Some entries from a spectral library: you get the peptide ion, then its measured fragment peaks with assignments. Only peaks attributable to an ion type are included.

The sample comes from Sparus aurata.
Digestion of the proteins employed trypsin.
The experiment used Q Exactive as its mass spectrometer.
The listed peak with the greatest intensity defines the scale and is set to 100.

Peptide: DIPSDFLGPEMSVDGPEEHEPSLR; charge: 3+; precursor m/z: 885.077
183.148:20 = int. IP-CO
185.091:35 = int. PS
201.122:97 = a2
211.142:13 = int. IP
227.102:24 = int. PE
228.133:13 = y4-NH3²⁺
229.117:20 = b2
282.107:22 = int. PSD-H2O
284.122:20 = int. GPE
300.117:86 = int. PSD
358.141:12 = int. PEM
447.185:50 = int. PSDF
472.285:74 = y4
560.268:32 = int. PSDFL
575.774:42 = y10²⁺
601.327:28 = y5
617.291:14 = int. PSDFLG
726.336:13 = y13²⁺
738.385:22 = y6
791.860:11 = y14²⁺
809.034:33 = y22³⁺
867.430:15 = y7
904.906:40 = y16²⁺
905.407:53 = y16²⁺+i
924.406:13 = y17-H2O²⁺
933.414:100 = y17²⁺
989.957:20 = y18²⁺
990.456:37 = y18²⁺+i
996.458:13 = y8
1093.524:27 = y9
1150.542:84 = y10
1213.037:14 = y22²⁺
1213.544:28 = y22²⁺+i
1265.573:43 = y11
1364.633:14 = y12
1451.666:24 = y13
1865.815:13 = y17
Estimated confidence: almost certain, 99%

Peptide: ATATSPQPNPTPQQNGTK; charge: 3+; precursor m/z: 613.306
129.102:11 = y1-H2O
145.097:21 = a2
147.112:7 = y1
155.081:25 = b2-H2O
159.076:4 = int. GT
171.112:15 = int. PT-CO
173.091:25 = b2
181.096:8 = int. PT-H2O
184.107:10 = int. PN-CO
199.107:8 = int. PT
212.102:43 = int. PN
226.117:60 = b3-H2O
244.128:8 = b3
305.180:11 = y3
313.150:6 = int. SPQ
327.165:5 = b4-H2O
345.175:7 = b4
354.176:5 = int. PQQ
386.699:13 = y7²⁺
410.202:6 = int. SPQP
414.196:14 = b5-H2O
419.223:9 = y4
432.207:7 = b5
437.211:8 = int. PQPN
485.749:10 = y9²⁺
530.255:6 = y5-NH3
547.282:9 = y5
591.293:10 = y11²⁺
639.307:8 = b7-H2O
675.340:5 = y6
772.391:100 = y7
850.394:7 = b9-H2O
868.414:7 = b9
873.439:6 = y8
952.481:8 = y9-H2O
970.491:44 = y9
1181.585:16 = y11
Estimated confidence: almost certain, 99%

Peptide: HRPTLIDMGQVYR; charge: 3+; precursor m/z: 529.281
110.071:51 = imm. H
136.075:100 = imm. Y
158.092:13 = y1-NH3
175.118:67 = y1
303.178:16 = b5²⁺
338.181:14 = y2
417.233:36 = b7²⁺
577.355:13 = a5
605.349:35 = b5
622.328:41 = y5
753.367:26 = y6
833.458:21 = b7
868.394:36 = y7
Estimated confidence: almost certain, 99%

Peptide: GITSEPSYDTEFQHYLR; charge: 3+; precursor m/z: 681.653
143.117:100 = a2
157.097:16 = int. PS-CO
161.091:8 = int. TS-CO
171.076:26 = int. TS-H2O
171.112:40 = b2
175.118:41 = y1
185.091:21 = int. PS
189.086:16 = int. TS
199.070:8 = int. SE-H2O
217.081:9 = int. SE
254.148:9 = b3-H2O
272.159:17 = b3
288.202:14 = y2
341.180:10 = b4-H2O
451.264:22 = y3
463.180:24 = int. PSYD
470.222:8 = b5-H2O
547.273:10 = y8²⁺
588.322:29 = y4
686.317:15 = y10²⁺
716.380:18 = y5
729.833:17 = y11²⁺
769.353:9 = y12-H2O²⁺
769.852:12 = y12-NH3²⁺
778.359:79 = y12²⁺
833.874:11 = y13-H2O²⁺
863.448:33 = y6
992.490:21 = y7
1093.538:34 = y8
1208.564:32 = y9
1371.627:16 = y10
1458.658:20 = y11
1555.710:11 = y12
1556.713:11 = y12+i
Estimated confidence: almost certain, 99%